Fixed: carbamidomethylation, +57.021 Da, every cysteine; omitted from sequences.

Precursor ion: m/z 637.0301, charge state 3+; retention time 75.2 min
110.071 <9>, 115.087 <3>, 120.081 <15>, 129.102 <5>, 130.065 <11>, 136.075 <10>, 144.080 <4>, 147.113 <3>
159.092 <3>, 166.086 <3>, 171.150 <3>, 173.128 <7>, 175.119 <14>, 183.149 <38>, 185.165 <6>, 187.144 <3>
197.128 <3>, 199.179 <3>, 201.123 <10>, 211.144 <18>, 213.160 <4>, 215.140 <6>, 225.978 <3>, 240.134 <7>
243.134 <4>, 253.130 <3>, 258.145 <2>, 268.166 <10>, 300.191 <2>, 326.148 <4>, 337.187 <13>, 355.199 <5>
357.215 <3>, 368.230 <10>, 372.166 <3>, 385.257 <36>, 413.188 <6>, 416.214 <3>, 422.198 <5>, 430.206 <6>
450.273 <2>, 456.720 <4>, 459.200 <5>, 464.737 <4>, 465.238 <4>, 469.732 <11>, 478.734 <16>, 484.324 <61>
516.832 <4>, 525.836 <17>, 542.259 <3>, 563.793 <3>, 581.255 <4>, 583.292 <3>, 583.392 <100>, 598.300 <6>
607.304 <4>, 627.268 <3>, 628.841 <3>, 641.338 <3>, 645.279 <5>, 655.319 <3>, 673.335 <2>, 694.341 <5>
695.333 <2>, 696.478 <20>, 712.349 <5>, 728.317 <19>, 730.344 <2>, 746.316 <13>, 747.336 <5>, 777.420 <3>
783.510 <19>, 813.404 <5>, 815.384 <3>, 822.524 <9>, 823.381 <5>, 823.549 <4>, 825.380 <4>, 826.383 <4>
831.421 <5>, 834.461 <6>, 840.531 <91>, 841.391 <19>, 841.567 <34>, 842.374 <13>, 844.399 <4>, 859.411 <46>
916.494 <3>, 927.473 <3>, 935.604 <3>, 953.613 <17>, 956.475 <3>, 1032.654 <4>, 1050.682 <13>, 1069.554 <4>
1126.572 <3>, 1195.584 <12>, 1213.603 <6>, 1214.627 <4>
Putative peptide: FSHSWTLPIGSLVVPIR (prob. 0.99)
Modifications: none
Error: +3.3 ppm
Explained intensity: 77%
Observed mass: 1908.068 Da
Residues the ladder does not order: F1-H3, P15-I16
Peak assignments:
583.392,y5+
840.531,y8+
484.324,y4+
859.411,b7+
183.149,internal-LP-CO
385.257,y3+
696.478,y6+
783.510,y7+
728.317,b6-H2O+
841.391,b7-H2O+
211.144,internal-LP
525.836,y10++
953.613,y9+
478.734,b8++
120.081,immonium F
175.119,y1+
746.316,b6+
1050.682,y10+
1195.584,b11-H2O+
469.732,b8-H2O++
201.123,internal-SL
368.230,y3-NH3+
268.166,internal-PIG
110.071,immonium H
822.524,y8-H2O+
173.128,internal-SL-CO
240.134,internal-IGS-H2O
1213.603,b11+
598.300,b11-H2O++
215.140,internal-TL
430.206,b7++
185.165,internal-LV-CO
831.421,a7+
459.200,b4+
355.199,internal-PIGS
645.279,b5+
1069.554,b9+
1032.654,y10-H2O+
516.832,y10-H2O++
607.304,b11++
213.160,internal-LV
1126.572,b10+
935.604,y9-H2O+
187.144,internal-TL-CO
627.268,b5-H2O+
357.215,internal-GSLV
372.166,b3+
159.092,immonium W
197.128,internal-VP
563.793,b10++
956.475,b8+
300.191,internal-SLV
258.145,internal-IGS

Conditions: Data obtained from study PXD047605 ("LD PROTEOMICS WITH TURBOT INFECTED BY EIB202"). Source species: Scophthalmus maximus. The sample: material: liver lipid droplets; time: 48 hours post-injection; treatment: PBS injection (control). The digest was prepared with trypsin. Fragmentation: HCD; instrument: Q Exactive HF.